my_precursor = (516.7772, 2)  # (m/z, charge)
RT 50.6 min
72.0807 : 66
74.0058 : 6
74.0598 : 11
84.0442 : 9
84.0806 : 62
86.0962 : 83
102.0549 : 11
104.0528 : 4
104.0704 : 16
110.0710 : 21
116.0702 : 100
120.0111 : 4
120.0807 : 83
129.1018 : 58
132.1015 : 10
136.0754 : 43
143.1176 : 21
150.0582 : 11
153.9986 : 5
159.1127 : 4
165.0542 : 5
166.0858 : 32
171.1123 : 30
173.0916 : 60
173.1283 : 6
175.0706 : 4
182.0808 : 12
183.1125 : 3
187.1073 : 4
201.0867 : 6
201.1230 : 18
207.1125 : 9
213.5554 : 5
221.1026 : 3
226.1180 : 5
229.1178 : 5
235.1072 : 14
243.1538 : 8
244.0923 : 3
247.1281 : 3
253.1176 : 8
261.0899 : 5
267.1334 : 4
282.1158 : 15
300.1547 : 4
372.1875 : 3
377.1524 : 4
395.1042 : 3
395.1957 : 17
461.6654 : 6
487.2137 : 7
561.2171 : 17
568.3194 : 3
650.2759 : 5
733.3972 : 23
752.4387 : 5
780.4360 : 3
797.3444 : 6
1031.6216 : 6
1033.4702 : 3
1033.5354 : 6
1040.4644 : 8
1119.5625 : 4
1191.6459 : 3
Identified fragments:
| m/z | ion |
|---|---|
| 86.0962 | immonium L/I |
| 120.0807 | immonium F |
| 72.0807 | immonium V |
| 166.0858 | y1 |
| 171.1123 | b2 |
| 733.3972 | y6 |
| 143.1176 | a2 |
| 235.1072 | y2-H2O |
| 102.0549 | immonium E |
| 84.0442 | immonium E-H2O |
| 253.1176 | y2 |
| 752.4387 | a7 |
| 300.1547 | b3 |
| 780.4360 | b7 |
| 568.3194 | int. PRNLS |
ID: VAEPRNLSF
Certainty: 85%
Could also be: something unlisted (15%)
Intensity explained: 38%
Backbone bonds with an ion: 4 of 8
From protein: Signal transducer and activator of transcription 1-alpha/beta (STAT1, P42224)
Protein positions: 478-486
Taxon: Homo sapiens
Neutral mass: 1031.540 Da

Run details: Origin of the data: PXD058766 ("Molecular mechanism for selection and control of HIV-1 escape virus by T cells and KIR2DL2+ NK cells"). The study covers Homo sapiens and Human immunodeficiency virus 1. Sample details: strain: CD4.221-C*12:02; material: B lymphoblastoid cells; treatment: HIV-1 NL4-3 infection; genotype: virus wild type; time: 3 days post infection; extract: HLA class I peptides (W6/32 immunoprecipitation); fraction: odd fraction pool. Digestion protocol: none (no protease). Mass spectrometer used: Q Exactive HF.